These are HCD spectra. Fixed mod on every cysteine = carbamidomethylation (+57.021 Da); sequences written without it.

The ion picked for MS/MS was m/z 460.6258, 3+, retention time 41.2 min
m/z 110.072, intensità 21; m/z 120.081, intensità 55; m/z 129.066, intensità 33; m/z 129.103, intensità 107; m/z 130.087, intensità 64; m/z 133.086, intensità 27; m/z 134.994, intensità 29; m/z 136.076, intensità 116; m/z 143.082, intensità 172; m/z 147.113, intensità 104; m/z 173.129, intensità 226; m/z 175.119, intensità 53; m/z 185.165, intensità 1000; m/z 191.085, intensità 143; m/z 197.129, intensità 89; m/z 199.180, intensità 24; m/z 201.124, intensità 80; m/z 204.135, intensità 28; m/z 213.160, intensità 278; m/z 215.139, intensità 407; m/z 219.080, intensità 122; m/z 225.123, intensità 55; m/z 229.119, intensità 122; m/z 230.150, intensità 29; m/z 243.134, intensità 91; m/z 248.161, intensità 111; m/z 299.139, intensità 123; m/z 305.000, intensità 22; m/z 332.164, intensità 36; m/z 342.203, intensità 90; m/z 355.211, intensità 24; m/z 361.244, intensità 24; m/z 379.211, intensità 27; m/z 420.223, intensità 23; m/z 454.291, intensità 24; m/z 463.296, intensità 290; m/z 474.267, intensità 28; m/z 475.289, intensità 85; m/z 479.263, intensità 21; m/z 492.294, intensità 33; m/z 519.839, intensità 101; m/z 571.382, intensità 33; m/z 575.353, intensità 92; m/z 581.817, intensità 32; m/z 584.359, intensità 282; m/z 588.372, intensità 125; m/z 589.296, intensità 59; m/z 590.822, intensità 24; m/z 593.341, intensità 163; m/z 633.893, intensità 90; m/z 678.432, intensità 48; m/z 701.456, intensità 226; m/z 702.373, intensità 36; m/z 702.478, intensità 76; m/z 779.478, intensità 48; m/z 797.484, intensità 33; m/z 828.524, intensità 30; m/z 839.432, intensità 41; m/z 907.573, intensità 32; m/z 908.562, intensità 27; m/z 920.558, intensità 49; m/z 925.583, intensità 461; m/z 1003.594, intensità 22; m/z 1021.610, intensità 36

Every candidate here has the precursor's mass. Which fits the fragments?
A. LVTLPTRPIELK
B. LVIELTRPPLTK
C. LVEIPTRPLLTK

C, sequence LVEIPTRPLLTK. b and y ions matched to peaks: 4 for A, 8 for B and 12 for C.

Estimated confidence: 0.99
Fragment annotation: 147.11 [y1], 248.16 [y2], 361.24 [y3], 571.38 [y5], 828.52 [y7], 925.58 [y8], 463.30 [y8 2+], 519.84 [y9 2+], 584.36 [y10 2+], 633.89 [y11 2+], 213.16 [b2], 342.20 [b3], 129.10 [y1-H2O], 130.09 [y1-NH3], 230.15 [y2-H2O], 907.57 [y8-H2O], 908.56 [y8-NH3], 454.29 [y8-H2O 2+], 575.35 [y10-H2O 2+], 185.17 [a2], 197.13 [int. LT-H2O], 201.12 [int. VE-CO], 215.14 [int. LT], 225.12 [int. EI-H2O], 229.12 [int. VE], 243.13 [int. EI], 355.21 [int. PTR], 678.43 [int. PTRPLL]